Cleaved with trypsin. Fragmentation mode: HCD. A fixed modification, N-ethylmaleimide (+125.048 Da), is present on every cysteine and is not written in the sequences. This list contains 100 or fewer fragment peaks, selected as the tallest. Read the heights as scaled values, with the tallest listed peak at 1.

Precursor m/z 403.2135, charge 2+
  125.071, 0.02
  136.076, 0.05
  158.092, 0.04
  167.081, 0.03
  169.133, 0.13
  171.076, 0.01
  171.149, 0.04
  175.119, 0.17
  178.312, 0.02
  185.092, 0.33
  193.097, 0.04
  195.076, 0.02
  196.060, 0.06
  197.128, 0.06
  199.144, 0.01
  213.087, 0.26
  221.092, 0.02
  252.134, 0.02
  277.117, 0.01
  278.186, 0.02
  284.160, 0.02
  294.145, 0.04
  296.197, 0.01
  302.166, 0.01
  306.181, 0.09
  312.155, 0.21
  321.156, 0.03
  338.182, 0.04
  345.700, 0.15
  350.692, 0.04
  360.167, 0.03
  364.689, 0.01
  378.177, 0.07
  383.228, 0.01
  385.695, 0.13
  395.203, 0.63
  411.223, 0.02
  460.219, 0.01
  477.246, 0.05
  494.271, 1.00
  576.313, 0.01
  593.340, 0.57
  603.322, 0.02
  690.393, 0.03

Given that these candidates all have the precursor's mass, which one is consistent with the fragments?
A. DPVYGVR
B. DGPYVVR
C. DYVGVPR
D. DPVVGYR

Final answer: D, DPVVGYR.

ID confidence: 99%
Peaks accounted for:
mz,ion
136.076,imm(Y)
158.092,y1-NH3
169.133,int. PV-CO
171.149,int. VV-CO
175.119,y1
185.092,a2
193.097,int. GY-CO
195.076,b2-H2O
197.128,int. PV
199.144,int. VV
213.087,b2
221.092,int. GY
284.160,a3
294.145,b3-H2O
296.197,int. PVV
312.155,b3
321.156,y2-NH3
338.182,y2
345.700,y6++
378.177,y3-NH3
383.228,a4
395.203,y3
411.223,b4
477.246,y4-NH3
494.271,y4
576.313,y5-NH3
593.340,y5
690.393,y6